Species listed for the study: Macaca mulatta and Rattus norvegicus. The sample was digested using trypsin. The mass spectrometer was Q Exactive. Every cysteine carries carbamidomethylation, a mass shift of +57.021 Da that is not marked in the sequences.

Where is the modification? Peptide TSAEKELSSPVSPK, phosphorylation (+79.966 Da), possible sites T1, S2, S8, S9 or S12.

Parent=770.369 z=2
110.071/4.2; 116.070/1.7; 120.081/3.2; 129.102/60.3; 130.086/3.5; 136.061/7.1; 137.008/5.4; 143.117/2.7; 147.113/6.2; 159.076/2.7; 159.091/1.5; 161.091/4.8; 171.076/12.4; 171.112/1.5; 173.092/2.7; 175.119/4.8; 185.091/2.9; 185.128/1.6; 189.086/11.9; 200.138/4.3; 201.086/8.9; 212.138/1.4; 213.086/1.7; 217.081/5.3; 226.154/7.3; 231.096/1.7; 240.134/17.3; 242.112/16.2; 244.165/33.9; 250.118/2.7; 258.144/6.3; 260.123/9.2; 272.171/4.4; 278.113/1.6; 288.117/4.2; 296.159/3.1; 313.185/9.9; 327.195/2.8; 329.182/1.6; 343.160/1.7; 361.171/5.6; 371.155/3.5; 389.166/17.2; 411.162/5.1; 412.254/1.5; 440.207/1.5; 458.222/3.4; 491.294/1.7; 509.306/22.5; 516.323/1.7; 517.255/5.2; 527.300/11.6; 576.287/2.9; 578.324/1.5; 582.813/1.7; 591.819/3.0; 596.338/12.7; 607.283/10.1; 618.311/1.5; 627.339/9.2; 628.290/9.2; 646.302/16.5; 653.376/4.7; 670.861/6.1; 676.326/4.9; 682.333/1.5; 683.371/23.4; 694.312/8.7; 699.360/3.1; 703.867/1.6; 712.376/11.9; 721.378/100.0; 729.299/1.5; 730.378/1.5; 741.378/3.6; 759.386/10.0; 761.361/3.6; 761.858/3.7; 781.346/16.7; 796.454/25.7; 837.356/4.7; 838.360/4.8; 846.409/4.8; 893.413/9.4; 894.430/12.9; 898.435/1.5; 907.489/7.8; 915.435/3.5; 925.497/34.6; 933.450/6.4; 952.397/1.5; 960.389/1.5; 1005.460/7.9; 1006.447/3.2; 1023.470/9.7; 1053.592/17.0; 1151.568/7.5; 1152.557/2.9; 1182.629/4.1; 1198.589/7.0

It sits on S12: TSAEKELSSPVS[Phospho]PK. The signal assigned to y3 at 411.162, y5 at 607.283 and b9 at 933.450 is compatible with S12 and not with S9. A fit to y5 at 607.283, y6 at 694.312 and b9 at 933.450 is obtained with S12 and not with S8. When tested against b4 at 389.166, b6 at 646.302 and y7 at 781.346, the placement at S12 holds and the placement at S2 does not.

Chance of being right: 0.99
Annotation:
  129.102 y1-H2O
  130.086 y1-NH3
  147.113 y1
  159.076 internal-SA
  161.091 a2
  171.076 b2-H2O
  173.092 internal-AE-CO
  185.091 internal-SP
  189.086 b2
  201.086 internal-AE
  226.154 y2-H2O
  240.134 internal-EK-H2O
  242.112 b3-H2O
  244.165 y2
  258.144 internal-EK
  260.123 b3
  288.117 internal-SAE
  313.185 y3-H3PO4
  329.182 internal-AEK
  361.171 a4
  371.155 b4-H2O
  389.166 b4
  411.162 y3
  412.254 y4-H3PO4
  458.222 b9-H2O^2+
  509.306 y5-H3PO4
  517.255 b5
  527.300 y10-H3PO4^2+
  576.287 y10^2+
  591.819 y11-H3PO4^2+
  596.338 y6-H3PO4
  607.283 y5
  618.311 a6
  627.339 y12-H3PO4^2+
  628.290 b6-H2O
  646.302 b6
  670.861 y13-H3PO4^2+
  676.326 y12^2+
  683.371 y7-H3PO4
  694.312 y6
  721.378 parent-H3PO4^2+
  741.378 b7-H2O
  759.386 b7
  761.361 parent-H2O^2+
  761.858 parent-NH3^2+
  781.346 y7
  796.454 y8-H3PO4
  846.409 b8
  894.430 y8
  915.435 b9-H2O
  925.497 y9-H3PO4
  933.450 b9
  1005.460 y9-H2O
  1006.447 y9-NH3
  1023.470 y9
  1053.592 y10-H3PO4
  1151.568 y10
  1182.629 y11-H3PO4
  1198.589 b12-H3PO4